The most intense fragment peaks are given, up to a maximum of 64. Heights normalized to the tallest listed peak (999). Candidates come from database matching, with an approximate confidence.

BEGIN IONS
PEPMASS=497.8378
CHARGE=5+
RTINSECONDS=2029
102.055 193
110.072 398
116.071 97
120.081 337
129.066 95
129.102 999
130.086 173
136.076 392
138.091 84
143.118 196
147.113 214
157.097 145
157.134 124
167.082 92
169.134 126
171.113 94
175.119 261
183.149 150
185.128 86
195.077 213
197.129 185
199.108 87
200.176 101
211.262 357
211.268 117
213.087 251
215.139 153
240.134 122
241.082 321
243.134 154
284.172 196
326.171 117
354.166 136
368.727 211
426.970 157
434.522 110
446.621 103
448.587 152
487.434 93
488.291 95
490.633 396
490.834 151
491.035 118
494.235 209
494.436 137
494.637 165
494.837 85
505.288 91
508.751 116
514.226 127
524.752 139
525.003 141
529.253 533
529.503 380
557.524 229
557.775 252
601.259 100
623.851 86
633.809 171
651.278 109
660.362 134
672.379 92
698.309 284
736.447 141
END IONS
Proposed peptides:
1. EEIEALKDQKPLM[Oxidation]DMPSDDHK, low, 50%
2. EEIEALKDQKPLMDM[Oxidation]PSDDHK, very low, 35%
Positional isomers that this scan does not fully resolve.
Neutral mass: 2484.153 Da
Peak annotations, assuming the first: y1 +K = 147.113 | y2 +H = 284.172 | y4 +DD = 514.226 | y5 +S = 601.259 | y6 +P = 698.309 | y11^2 = 651.278 | y11^3 = 434.522 | y1-H2O = 129.102 | y1-NH3 = 130.086 | b2-H2O = 241.082 | b3-H2O = 354.166 | a1 = 102.055 | prec-H2O^5 = 494.235 | prec-NH3^5 = 494.436 | imm H = 110.072 | prec-NH3^5 iso1 = 494.637 | prec-NH3^5 iso2 = 494.837

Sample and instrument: The sample originates from Bacillus subtilis subsp. subtilis str. 168. Whole-cell crosslinking mass spectrometry maps protein-protein interactions in Bacillus subtilis. Cells were crosslinked in suspension with the cleavable crosslinker DSSO, lysed, and this dataset covers the cell debris (insoluble) proteome, digested, enriched and fractionated by strong cation exchange and peptide size exclusion chromatography. Interactions were used to validate AlphaFold-Multimer structural models. Conditions of this sample: strain: 168; material: cell debris (insoluble fraction); treatment: in-cell crosslinking with DSSO; fraction: SCX 14. Digestion: trypsin. Mass spectrometer used: Q Exactive HF.